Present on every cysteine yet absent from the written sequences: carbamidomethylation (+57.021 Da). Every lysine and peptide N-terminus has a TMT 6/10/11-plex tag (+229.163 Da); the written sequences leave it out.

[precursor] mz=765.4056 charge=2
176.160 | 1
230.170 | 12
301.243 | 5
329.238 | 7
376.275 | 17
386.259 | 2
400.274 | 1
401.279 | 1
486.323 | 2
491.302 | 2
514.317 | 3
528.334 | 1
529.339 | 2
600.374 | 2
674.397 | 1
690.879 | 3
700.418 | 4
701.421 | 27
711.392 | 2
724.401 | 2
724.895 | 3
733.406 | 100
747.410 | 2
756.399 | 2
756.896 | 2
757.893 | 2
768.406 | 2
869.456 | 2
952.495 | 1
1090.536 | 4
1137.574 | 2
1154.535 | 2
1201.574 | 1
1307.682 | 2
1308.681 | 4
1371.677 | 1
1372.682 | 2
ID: VGQM[Oxidation]TNYDK (prob. 99%)
Modified residues: oxidation on M4 | Chemical formula: C60[13C]8H110N14[15N]2O21S | Matched intensity: 73% | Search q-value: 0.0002 | Protein match: DNA-directed RNA polymerase subunit alpha (rpoA, A0A6P1ZEJ3) | Taxon: Oceanidesulfovibrio marinus | Neutral mass: 1528.797 Da | Order taken from the database: N6-Y7
Fragment assignments:
176.160 | 1 n/a
230.170 | 12 intact tag
301.243 | 5 a1+
329.238 | 7 b1+
376.275 | 17 y1+
386.259 | 2 b2+
400.274 | 1 n/a
401.279 | 1 n/a
486.323 | 2 a3+
491.302 | 2 y2+
514.317 | 3 b3+
528.334 | 1 n/a
529.339 | 2 n/a
600.374 | 2 n/a
674.397 | 1 n/a
690.879 | 3 n/a
700.418 | 4 n/a
701.421 | 27 n/a
711.392 | 2 n/a
724.401 | 2 n/a
724.895 | 3 n/a
733.406 | 100 precursor-CH4SO++
747.410 | 2 n/a
756.399 | 2 precursor-H2O++
756.896 | 2 precursor-NH3++
757.893 | 2 n/a
768.406 | 2 y4+
869.456 | 2 y5+
952.495 | 1 y6-CH4SO+
1090.536 | 4 b8-CH4SO+
1137.574 | 2 y8-CH4SO+
1154.535 | 2 b8+
1201.574 | 1 y8+
1307.682 | 2 n/a
1308.681 | 4 n/a
1371.677 | 1 n/a
1372.682 | 2 n/a

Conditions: Species of origin: Oceanidesulfovibrio marinus. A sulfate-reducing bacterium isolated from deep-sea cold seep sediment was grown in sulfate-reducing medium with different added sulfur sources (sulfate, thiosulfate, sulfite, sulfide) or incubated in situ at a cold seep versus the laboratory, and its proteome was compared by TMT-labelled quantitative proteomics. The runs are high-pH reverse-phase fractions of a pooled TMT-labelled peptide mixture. Experimental condition: run type: fraction series; strain: CS1; material: cells. Digest: trypsin. Instrument = Q Exactive Plus; fragmentation = HCD.